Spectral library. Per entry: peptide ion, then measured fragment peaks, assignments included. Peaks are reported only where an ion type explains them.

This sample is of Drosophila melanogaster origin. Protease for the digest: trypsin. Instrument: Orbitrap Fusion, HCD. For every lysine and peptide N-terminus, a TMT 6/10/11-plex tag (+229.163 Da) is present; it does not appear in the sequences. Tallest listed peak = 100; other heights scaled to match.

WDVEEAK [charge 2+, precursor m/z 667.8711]
230.170	100	intact tag
376.275	24	y1
388.254	11	a1
416.249	14	b1
447.312	27	y2
531.276	65	b2
576.355	19	y3
602.350	5	a3
630.344	15	b3
705.398	20	y4
731.392	6	a4
759.387	23	b4
804.466	28	y5
860.435	7	a5
888.430	26	b5
919.493	22	y6
959.467	11	b6
Assignment confidence: 99%

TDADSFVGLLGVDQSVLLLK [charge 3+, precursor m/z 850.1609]
120.081	15	immonium F
230.170	24	intact tag
244.093	12	int DQ
313.114	14	int DQS-H2O
331.124	6	int DQS
376.275	98	y1
385.208	7	int LGVD
446.244	13	b2
489.359	93	y2
517.281	5	b3
602.444	62	y3
632.309	31	b4
701.330	14	b5-H2O
715.528	64	y4
719.341	35	b5
814.596	18	y5
838.415	15	a6
848.399	15	b6-H2O
866.409	66	b6
901.628	17	y6
937.483	6	a7
965.478	35	b7
1022.499	100	b8
1029.687	6	y7
1107.588	9	a9
1135.583	39	b9
1144.714	9	y8
1248.667	14	b10
1300.804	6	y10
1305.689	9	b11
Assignment confidence: 99%

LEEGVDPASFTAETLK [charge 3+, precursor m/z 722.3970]
120.081	18	immonium F
169.097	5	int PA
173.092	4	int TA
213.087	3	int DP
230.170	21	intact tag
238.119	14	int PAS-H2O
256.129	7	int PAS
284.124	4	int DPA
343.254	5	b1
376.276	47	y1
472.297	8	b2
489.360	25	y2
590.408	29	y3
601.340	8	b3
658.362	19	b4
701.441	7	y4-H2O
719.451	23	y4
729.435	8	a5
757.430	21	b5
772.478	3	y5-H2O
790.489	18	y5
854.448	5	b6-H2O
872.458	100	b6
891.536	10	y6
1040.548	12	b8
1109.569	14	b9-H2O
1127.580	5	b9
Assignment confidence: 99%

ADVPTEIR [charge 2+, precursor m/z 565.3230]
158.092	12	y1-NH3
175.119	53	y1
230.170	56	intact tag
271.176	13	y2-NH3
273.212	10	a1
288.202	91	y2
301.207	12	b1
328.150	9	int PTE
416.233	100	b2
487.307	12	a3
515.302	71	b3
598.318	12	y5-NH3
615.345	24	y5
695.391	14	b5-H2O
713.402	20	b5
714.413	89	y6
814.450	16	a6
824.434	7	b6-H2O
829.441	12	y7
842.444	59	b6
Assignment confidence: 99%

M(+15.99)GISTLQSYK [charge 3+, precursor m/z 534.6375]
136.076	15	immonium Y
230.170	39	intact tag
359.193	6	int GIST
368.713	12	y4-H2O++
376.275	100	y1
377.205	6	b1
434.227	17	b2
483.312	12	b3-CH4SO
519.316	10	a3
539.338	54	y2
547.310	36	b3
570.344	15	b4-CH4SO
616.332	15	b4-H2O
626.370	90	y3
634.343	24	b4
671.392	28	b5-CH4SO
707.395	9	a5
717.379	42	b5-H2O
735.390	57	b5
737.401	27	y4-NH3
754.429	33	y4
784.476	8	b6-CH4SO
848.476	11	b6
Assignment confidence: 99%